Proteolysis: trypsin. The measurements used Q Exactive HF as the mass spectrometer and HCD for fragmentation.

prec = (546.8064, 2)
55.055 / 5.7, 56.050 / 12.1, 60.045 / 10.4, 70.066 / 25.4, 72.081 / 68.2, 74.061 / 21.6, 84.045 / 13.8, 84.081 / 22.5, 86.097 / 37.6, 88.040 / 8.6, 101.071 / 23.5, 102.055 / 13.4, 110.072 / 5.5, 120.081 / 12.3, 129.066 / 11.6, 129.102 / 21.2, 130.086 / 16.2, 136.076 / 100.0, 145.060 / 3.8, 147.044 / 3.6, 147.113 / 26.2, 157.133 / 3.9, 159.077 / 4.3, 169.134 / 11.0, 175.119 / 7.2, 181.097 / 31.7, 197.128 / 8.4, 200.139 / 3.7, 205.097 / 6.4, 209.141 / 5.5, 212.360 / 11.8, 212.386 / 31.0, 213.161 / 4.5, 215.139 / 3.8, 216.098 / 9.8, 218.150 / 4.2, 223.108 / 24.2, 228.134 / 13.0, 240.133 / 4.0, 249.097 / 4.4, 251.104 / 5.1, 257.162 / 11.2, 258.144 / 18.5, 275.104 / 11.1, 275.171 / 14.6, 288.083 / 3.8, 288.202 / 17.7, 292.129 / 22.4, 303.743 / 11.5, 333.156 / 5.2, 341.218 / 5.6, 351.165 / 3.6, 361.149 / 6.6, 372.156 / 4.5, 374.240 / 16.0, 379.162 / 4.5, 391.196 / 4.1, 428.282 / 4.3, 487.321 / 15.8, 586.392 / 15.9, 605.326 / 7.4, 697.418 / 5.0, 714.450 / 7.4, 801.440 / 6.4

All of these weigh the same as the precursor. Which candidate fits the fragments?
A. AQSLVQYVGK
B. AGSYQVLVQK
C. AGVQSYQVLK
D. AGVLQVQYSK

Which one? B, AGSYQVLVQK. Looking at matched b and y ions, we get 1 for A, 9 for B, 4 for C and 4 for D.

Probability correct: 0.99
Identified fragments: imm. S 60.045 | imm. V 72.081 | imm. Q-NH3 84.045 | imm. K-NH3 84.081 | imm. L/I 86.097 | a2 101.071 | b2 129.066 | y1-H2O 129.102 | y1-NH3 130.086 | imm. Y 136.076 | internal GS 145.060 | y1 147.113 | internal QV-CO 200.139 | internal VL 213.161 | b3 216.098 | internal SY-CO 223.108 | internal QV 228.134 | internal SY 251.104 | y2-H2O 257.162 | y2-NH3 258.144 | y2 275.171 | internal YQ 292.129 | internal QVL 341.218 | a4 351.165 | b4-H2O 361.149 | y3 374.240 | b4 379.162 | internal YQV 391.196 | y4 487.321 | y5 586.392 | y6-NH3 697.418 | y6 714.450